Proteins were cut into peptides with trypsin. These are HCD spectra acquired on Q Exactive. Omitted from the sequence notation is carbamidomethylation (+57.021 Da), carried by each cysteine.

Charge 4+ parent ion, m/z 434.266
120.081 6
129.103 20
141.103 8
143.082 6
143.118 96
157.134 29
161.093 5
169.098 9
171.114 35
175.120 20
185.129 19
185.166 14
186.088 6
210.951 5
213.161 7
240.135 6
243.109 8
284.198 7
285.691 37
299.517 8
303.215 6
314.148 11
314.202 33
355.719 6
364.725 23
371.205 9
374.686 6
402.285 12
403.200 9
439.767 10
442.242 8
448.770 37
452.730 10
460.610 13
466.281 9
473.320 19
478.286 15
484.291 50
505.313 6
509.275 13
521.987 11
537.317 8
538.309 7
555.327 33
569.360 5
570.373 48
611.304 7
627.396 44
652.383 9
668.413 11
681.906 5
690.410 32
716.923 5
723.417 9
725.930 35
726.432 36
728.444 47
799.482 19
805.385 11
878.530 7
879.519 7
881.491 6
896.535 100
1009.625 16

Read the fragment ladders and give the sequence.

A neutral mass of 1733.035 Da follows from the precursor at m/z 434.266 with charge 4+.

Reading the y ions from the C-terminus, with water plus a proton (19.018) as the start:
y1 175.120: +156.102 = R
y2 303.215: +128.095 = K
y3 402.285: +99.070 = V
y4 473.320: +71.035 = A
y5 570.373: +97.053 = P
y6 627.396: +57.023 = G
y7 728.444: +101.048 = T
y8 799.482: +71.038 = A
y9 896.535: +97.053 = P
y10 1009.625: +113.090 = L/I
From the end of the y ladder to the whole peptide (MH+): 724.42 = residues left unassigned

b series | from N-terminus | start H+ (1.007):
b2 171.114: +170.107 = tentatively A + V, or G + L/I, order unknown
b3 284.198: +113.084 = L/I

b 284.198 plus y 1009.625 differs from the neutral mass plus two protons by 441.23 = residues left unassigned

Combined: <170.107>L<441.23>LPATGPAVKR. These steps give only the mass of each gap. I and L are not distinguished.

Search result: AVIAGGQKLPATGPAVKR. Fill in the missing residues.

170.107 = AV (calculated 170.106)
441.23 = AGGQK (calculated 441.234)
The peptide's calculated mass is 1733.031 Da.

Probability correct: 99%
Fragment ions:
141.10: internal-PA-CO
143.12: a_2
157.13: internal-IA-CO
169.10: internal-PA
171.11: b_2
175.12: y_1
185.13: internal-IA
185.17: internal-VI-CO
186.09: internal-GQ
213.16: internal-VI
243.11: internal-GGQ
284.20: b_3
285.69: y_5++
299.52: y_9+++
303.22: y_2
314.15: internal-AGGQ
314.20: y_6++
355.72: y_7-H2O++
364.73: y_7++
371.21: internal-GGQK
402.29: y_3
439.77: y_9-H2O++
448.77: y_9++
460.61: y_14+++
473.32: y_4
484.29: y_15+++
505.31: y_10++
521.99: y_16+++
569.36: y_11++
570.37: y_5
627.40: y_6
690.41: y_14++
716.92: y_15-H2O++
725.93: y_15++
726.43: y_15++ iso1
728.44: y_7
799.48: y_8
878.53: y_9-H2O
896.54: y_9
1009.63: y_10